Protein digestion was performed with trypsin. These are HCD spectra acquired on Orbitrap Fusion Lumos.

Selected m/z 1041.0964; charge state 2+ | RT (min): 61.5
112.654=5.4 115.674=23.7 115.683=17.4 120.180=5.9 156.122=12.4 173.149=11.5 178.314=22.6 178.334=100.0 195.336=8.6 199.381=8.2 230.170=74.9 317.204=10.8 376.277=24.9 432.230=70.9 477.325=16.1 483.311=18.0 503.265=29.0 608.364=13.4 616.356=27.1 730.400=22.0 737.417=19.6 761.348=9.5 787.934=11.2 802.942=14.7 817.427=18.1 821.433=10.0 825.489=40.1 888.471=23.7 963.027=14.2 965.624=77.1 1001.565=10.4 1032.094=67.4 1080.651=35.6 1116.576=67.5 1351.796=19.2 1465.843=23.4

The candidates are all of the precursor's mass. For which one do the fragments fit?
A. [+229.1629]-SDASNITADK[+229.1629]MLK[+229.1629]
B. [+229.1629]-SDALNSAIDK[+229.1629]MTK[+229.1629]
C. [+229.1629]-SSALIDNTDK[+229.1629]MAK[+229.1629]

Which one? B, [+229.1629]-SDALNSAIDK[+229.1629]MTK[+229.1629]. How many b and y ions does each candidate match? 6 for A, 18 for B and 2 for C.

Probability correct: 0.99
Labelled peaks: 965.624 (y4), 230.170 (cleaved tag), 432.230 (b2), 1116.576 (b9), 1032.094 (precursor-H2O²⁺), 825.489 (y11²⁺), 1080.651 (y5), 503.265 (b3), 616.356 (b4), 376.277 (y1), 888.471 (b7), 1465.843 (y9), 730.400 (b5), 737.417 (b10²⁺), 1351.796 (y8), 817.427 (b6), 477.325 (y2), 802.942 (b11²⁺), 608.364 (y3), 317.204 (b1)